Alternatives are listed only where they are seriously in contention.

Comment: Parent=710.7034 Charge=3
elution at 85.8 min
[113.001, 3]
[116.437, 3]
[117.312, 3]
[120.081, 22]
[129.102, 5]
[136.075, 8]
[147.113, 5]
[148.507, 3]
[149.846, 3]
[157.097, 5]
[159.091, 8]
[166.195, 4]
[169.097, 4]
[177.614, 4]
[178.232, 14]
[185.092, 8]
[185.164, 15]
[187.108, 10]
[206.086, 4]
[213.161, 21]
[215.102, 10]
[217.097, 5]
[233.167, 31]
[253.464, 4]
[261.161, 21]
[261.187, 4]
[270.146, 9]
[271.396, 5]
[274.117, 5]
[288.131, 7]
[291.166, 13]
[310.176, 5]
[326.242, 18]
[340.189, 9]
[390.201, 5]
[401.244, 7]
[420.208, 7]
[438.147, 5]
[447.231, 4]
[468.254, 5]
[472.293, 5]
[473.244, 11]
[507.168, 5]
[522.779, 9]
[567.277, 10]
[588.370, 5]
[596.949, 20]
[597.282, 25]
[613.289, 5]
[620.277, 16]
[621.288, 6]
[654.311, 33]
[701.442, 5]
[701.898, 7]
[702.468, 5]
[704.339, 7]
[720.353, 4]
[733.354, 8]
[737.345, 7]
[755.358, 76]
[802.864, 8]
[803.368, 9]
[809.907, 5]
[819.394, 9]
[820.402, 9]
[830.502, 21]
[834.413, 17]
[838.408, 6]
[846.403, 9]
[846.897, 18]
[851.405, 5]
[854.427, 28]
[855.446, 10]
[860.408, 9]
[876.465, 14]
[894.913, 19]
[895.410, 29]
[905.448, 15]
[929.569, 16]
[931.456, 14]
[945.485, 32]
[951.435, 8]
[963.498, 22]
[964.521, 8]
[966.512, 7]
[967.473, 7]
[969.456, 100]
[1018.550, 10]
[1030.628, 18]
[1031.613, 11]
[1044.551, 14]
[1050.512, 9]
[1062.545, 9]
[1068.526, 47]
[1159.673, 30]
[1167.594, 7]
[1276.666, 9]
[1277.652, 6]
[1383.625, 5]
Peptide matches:
1. VLILC(+57.02)GGYSVVDVTSFEGSK (0.99)
Mods: carbamidomethylation on C5; Chemical formula: C95H152N22O31S; Mass error: +7.9 ppm; Precursor neutral mass: 2129.088 Da
Labelled peaks: 147.113 [y1]; 291.166 [y3]; 420.208 [y4]; 567.277 [y5]; 654.311 [y6]; 755.358 [y7]; 854.427 [y8]; 969.456 [y9]; 1068.526 [y10]; 1167.594 [y11]; 213.161 [b2]; 326.242 [b3]; 876.465 [b8]; 963.498 [b9]; 1276.666 [b12]; 129.102 [y1-H2O]; 737.345 [y7-H2O]; 951.435 [y9-H2O]; 1050.512 [y10-H2O]; 945.485 [b9-H2O]; 1044.551 [b10-H2O]; 185.164 [a2]; 169.097 [internal SV-H2O]; 187.108 [internal SV]; 215.102 [internal VD]; 438.147 [internal C(+57.02)GGY]; 120.081 [Imm-F]; 136.075 [Imm-Y]

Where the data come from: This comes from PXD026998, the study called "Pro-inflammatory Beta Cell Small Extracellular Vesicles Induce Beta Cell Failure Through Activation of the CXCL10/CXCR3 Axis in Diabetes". The sample was obtained from Mus musculus. Conditions of this sample: strain: MIN6; material: small extracellular vesicles from beta cells. Digest: trypsin. Instrument = Orbitrap Fusion Lumos; fragmentation = HCD.